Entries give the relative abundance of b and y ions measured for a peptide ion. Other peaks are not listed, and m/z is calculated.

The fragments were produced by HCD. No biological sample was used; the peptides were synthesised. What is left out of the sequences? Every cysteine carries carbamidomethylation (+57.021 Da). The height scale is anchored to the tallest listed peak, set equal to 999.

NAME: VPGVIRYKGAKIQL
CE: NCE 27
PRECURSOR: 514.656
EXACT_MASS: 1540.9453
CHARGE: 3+
- (197.128; 136) = b2
- (595.374; 136) = y10^2
- (629.398; 45) = y6
- (644.909; 91) = y11^2
- (673.419; 999) = y12^2
- (721.946; 954) = y13^2

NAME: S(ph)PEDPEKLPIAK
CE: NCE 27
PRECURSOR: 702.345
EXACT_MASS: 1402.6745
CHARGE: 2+
- (147.113; 160) = y1
- (218.150; 330) = y2
- (265.058; 70) = b2
- (331.234; 40) = y3
- (394.101; 100) = b3
- (428.287; 519) = y4
- (448.284; 200) = y8^2
- (505.798; 370) = y9^2
- (509.128; 150) = b4
- (541.371; 120) = y5
- (570.319; 280) = y10^2
- (618.845; 999) = y11^2
- (669.466; 100) = y6
- (735.223; 20) = b6
- (798.508; 30) = y7
- (863.318; 20) = b7
- (895.561; 899) = y8
- (976.402; 90) = b8
- (1010.588; 649) = y9
- (1139.631; 50) = y10
- (1186.539; 70) = b10
- (1257.576; 50) = b11

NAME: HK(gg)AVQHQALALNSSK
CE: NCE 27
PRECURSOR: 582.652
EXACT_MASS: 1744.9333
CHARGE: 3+
- (147.113; 90) = y1
- (234.145; 80) = y2
- (321.177; 70) = y3
- (339.688; 30) = b5^2
- (380.204; 150) = b2
- (408.217; 400) = b6^2
- (435.220; 90) = y4
- (451.241; 20) = b3
- (466.264; 40) = y9^2
- (472.246; 999) = b7^2
- (507.765; 569) = b8^2
- (534.793; 250) = y10^2
- (548.304; 110) = y5
- (550.310; 120) = b4
- (564.307; 320) = b9^2
- (598.823; 30) = y11^2
- (599.826; 240) = b10^2
- (619.341; 310) = y6
- (648.357; 20) = y12^2
- (656.368; 130) = b11^2
- (678.368; 270) = b5
- (683.875; 240) = y13^2
- (713.389; 90) = b12^2
- (732.425; 370) = y7
- (756.905; 90) = b13^2
- (800.421; 40) = b14^2
- (803.462; 819) = y8
- (804.944; 300) = y14^2
- (815.427; 230) = b6
- (931.521; 300) = y9
- (1068.580; 50) = y10

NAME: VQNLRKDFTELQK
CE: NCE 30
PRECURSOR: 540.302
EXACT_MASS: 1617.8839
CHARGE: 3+
- (147.113; 170) = y1
- (228.134; 220) = b2
- (275.171; 70) = y2
- (370.232; 10) = b6^2
- (388.255; 80) = y3
- (427.746; 40) = b7^2
- (501.280; 70) = b8^2
- (517.298; 100) = y4
- (551.804; 10) = b9^2
- (616.325; 30) = b10^2
- (618.346; 150) = y5
- (639.364; 30) = y10^2
- (672.867; 30) = b11^2
- (696.386; 999) = y11^2
- (736.896; 10) = b12^2
- (760.415; 609) = y12^2
- (765.414; 110) = y6
- (854.484; 30) = b7
- (880.441; 30) = y7

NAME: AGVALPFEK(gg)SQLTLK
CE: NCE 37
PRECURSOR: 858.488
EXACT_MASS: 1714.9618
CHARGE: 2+
- (129.066; 10) = b2
- (147.113; 100) = y1
- (228.134; 999) = b3
- (260.197; 90) = y2
- (299.171; 609) = b4
- (361.245; 100) = y3
- (412.255; 20) = b5
- (474.329; 80) = y4
- (602.387; 80) = y5
- (604.338; 30) = y9^2
- (652.864; 200) = y10^2
- (689.419; 240) = y6
- (709.406; 10) = y11^2
- (785.435; 20) = b14^2
- (931.557; 150) = y7
- (1060.600; 140) = y8
- (1114.589; 10) = b10
- (1207.668; 120) = y9
- (1304.721; 579) = y10
- (1417.805; 30) = y11

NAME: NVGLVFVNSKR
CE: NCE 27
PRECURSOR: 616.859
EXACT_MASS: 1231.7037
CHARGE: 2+
- (175.119; 60) = y1
- (214.119; 529) = b2
- (271.140; 400) = b3
- (375.716; 10) = y6^2
- (384.224; 320) = b4
- (390.246; 30) = y3
- (425.251; 50) = y7^2
- (481.793; 50) = y8^2
- (483.293; 120) = b5
- (504.289; 130) = y4
- (510.303; 639) = y9^2
- (559.838; 130) = y10^2
- (603.357; 220) = y5
- (630.361; 20) = b6
- (729.429; 20) = b7
- (750.426; 779) = y6
- (849.494; 729) = y7
- (962.578; 120) = y8
- (1019.600; 999) = y9
- (1058.599; 10) = b10

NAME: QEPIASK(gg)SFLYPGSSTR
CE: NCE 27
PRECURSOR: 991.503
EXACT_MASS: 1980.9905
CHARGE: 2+
- (258.108; 90) = b2
- (355.161; 50) = b3
- (363.199; 40) = y3
- (450.231; 60) = y4
- (468.245; 40) = b4
- (507.252; 50) = y5
- (539.282; 40) = b5
- (604.305; 999) = y6
- (626.314; 40) = b6
- (678.849; 30) = y11^2
- (722.365; 30) = y12^2
- (757.884; 90) = y13^2
- (767.368; 390) = y7
- (862.952; 629) = y15^2
- (880.452; 160) = y8
- (927.473; 20) = y16^2
- (955.484; 20) = b8
- (1027.521; 150) = y9
- (1114.553; 360) = y10
- (1215.637; 40) = b10
- (1356.691; 100) = y11
- (1378.700; 60) = b11
- (1443.723; 210) = y12
- (1514.760; 160) = y13
- (1724.897; 80) = y15